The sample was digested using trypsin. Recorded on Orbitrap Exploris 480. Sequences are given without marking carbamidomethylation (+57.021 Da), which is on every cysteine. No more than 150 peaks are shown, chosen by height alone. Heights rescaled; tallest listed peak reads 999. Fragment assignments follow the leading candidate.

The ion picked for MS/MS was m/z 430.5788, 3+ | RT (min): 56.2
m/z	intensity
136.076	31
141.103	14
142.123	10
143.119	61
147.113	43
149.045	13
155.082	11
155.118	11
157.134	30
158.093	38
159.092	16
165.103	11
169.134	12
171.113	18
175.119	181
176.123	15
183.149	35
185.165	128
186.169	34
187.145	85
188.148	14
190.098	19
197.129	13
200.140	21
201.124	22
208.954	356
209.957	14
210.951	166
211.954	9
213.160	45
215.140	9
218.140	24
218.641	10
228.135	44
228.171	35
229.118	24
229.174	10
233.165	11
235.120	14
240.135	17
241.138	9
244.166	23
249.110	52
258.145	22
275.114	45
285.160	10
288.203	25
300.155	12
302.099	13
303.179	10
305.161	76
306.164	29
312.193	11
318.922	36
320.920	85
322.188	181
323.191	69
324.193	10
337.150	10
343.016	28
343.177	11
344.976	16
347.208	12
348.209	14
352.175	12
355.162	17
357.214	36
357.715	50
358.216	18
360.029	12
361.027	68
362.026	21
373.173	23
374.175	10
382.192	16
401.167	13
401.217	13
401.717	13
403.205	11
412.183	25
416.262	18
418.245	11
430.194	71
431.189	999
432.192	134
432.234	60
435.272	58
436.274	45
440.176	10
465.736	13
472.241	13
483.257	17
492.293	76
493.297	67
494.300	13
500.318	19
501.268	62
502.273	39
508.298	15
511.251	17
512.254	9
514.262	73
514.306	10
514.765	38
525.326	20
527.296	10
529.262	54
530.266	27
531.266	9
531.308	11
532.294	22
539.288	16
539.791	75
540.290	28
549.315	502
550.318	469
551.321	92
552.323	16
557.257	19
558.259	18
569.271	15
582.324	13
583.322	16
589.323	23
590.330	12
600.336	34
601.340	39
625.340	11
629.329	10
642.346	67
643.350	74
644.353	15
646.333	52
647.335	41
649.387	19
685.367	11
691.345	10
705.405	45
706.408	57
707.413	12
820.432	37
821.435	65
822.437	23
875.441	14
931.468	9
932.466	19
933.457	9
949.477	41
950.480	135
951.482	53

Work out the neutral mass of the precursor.
1288.715 Da, found by subtracting 1.00728 from the m/z and multiplying the difference by 3.

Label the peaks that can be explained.
175.12 y1+ +R, 322.19 y2+ +F, 435.27 y3+ +L, 218.14 y3++, 492.29 y4+ +G, 549.32 y5+ +G, 705.41 y7+ +GV, 820.43 y8+ +D, 949.48 y9+ +E, 539.29 y10++ +K, 213.16 b2+ +IV, 642.35 b6+, 158.09 y1-NH3+, 305.16 y2-NH3+, 418.25 y3-NH3+, 401.72 y8-H2O++, 931.47 y9-H2O+, 185.17 a2+, 228.14 internal GGL, 302.10 internal EDG, 355.16 internal KED-H2O, 357.21 internal VKE, 373.17 internal KED, 401.17 internal EDGV, 430.19 internal KEDG, 472.24 internal VKED, 176.12 y1+ iso1, 186.17 a2+ iso1, 218.64 y3++ iso1, 306.16 y2-NH3+ iso1, 323.19 y2+ iso1, 324.19 y2+ iso2, 358.22 internal VKE iso1, 374.18 internal KED iso1

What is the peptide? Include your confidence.
IVKEDGVGGLFR (prob. 0.99)